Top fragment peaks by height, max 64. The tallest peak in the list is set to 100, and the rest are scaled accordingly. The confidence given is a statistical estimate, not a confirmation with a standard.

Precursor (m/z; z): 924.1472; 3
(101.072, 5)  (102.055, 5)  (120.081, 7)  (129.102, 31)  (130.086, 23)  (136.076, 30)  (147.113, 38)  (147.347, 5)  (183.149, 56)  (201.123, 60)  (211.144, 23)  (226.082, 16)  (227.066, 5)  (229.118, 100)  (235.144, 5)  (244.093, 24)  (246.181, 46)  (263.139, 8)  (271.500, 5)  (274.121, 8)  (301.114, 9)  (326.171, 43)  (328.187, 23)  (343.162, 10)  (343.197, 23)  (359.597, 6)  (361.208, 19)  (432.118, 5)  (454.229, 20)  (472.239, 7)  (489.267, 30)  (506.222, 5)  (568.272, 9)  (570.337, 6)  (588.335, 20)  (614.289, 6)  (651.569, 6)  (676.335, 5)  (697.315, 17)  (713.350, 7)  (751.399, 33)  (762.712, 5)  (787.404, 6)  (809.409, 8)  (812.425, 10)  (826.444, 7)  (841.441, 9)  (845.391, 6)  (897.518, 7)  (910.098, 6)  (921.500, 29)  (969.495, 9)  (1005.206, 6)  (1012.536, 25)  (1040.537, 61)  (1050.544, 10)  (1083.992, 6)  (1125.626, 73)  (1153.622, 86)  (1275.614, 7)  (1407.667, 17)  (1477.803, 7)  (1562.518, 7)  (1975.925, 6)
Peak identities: 229.12 is b2, 1153.62 is b10, 1125.63 is a10, 1040.54 is b9, 201.12 is a2, 183.15 is internal IP-28, 246.18 is y2, 326.17 is internal PLD, 147.11 is y1, 751.40 is y6, 129.10 is y1-18, 136.08 is imm(Y), 489.27 is y4, 921.50 is y8, 1012.54 is a9, 244.09 is internal DQ, 130.09 is y1-17, 211.14 is internal IP, 328.19 is b3, 343.20 is y3-18, 588.34 is y5, 454.23 is internal PLDQ, 361.21 is y3, 1407.67 is y12, 697.32 is internal PLDQNE, 343.16 is internal VQD, 1050.54 is y9, 841.44 is b7, 301.11 is internal NEG, 568.27 is internal PLDQN, 969.50 is b8, 809.41 is y14^2, 263.14 is internal YV, 1275.61 is y11-17, 472.24 is y4-17, 506.22 is internal YVQD, 101.07 is imm(Q), 235.14 is internal YV-28, 102.06 is imm(E)
Match: VEVVEERQAIPLDQNEGIYVQDVK (confidence 0.99)
Modified residues: none
Bonds covered: 15 of 23
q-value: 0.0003
Protein: Major vault protein (Mvp, Q9EQK5)
Position in protein: 371-394
Neutral mass: 2769.420 Da

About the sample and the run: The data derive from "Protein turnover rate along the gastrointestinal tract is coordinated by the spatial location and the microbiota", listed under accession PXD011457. Sample: Mus musculus. Sample details: fraction: SAX fraction pH 3. Protein digestion was performed with trypsin. Spectra were acquired by HCD fragmentation.